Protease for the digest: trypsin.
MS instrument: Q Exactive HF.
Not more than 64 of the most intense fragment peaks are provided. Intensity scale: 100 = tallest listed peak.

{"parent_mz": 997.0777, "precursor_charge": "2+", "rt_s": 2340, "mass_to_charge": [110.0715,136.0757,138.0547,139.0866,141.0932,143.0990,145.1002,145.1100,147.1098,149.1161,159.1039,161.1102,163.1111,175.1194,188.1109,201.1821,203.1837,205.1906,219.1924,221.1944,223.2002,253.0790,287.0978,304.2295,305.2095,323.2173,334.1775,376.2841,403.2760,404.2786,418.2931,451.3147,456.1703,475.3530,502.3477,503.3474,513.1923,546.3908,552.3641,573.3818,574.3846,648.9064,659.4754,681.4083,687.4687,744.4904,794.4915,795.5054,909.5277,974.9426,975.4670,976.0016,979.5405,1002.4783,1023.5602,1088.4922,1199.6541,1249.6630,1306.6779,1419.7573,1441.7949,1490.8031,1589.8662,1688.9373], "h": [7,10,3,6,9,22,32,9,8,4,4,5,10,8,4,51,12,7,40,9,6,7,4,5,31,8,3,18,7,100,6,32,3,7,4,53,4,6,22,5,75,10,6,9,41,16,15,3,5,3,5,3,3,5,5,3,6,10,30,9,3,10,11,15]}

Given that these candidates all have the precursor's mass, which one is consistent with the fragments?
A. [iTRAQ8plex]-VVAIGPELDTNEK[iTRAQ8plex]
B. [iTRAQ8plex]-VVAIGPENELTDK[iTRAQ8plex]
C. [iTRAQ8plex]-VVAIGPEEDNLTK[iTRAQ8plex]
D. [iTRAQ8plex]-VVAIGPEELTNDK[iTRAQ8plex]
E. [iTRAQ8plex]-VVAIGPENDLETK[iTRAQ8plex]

E: [iTRAQ8plex]-VVAIGPENDLETK[iTRAQ8plex].

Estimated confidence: 99%
Matched peaks: 451.3147 [y1 +K[iTRAQ8plex]]; 552.3641 [y2 +T]; 681.4083 [y3 +E]; 794.4915 [y4 +L]; 1023.5602 [y6 +ND]; 1249.6630 [y8 +PE]; 1306.6779 [y9 +G]; 1419.7573 [y10 +I]; 1490.8031 [y11 +A]; 1589.8662 [y12 +V]; 404.2786 [b1 +[iTRAQ8plex]-V]; 503.3474 [b2 +V]; 574.3846 [b3 +A]; 687.4687 [b4 +I]; 744.4904 [b5 +G]; 1199.6541 [b9]; 1441.7949 [b11 +LE]; 376.2841 [a1]; 475.3530 [a2]; 546.3908 [a3]; 659.4754 [a4]; 456.1703 [internal-PEND]; 305.2095 [tag ion]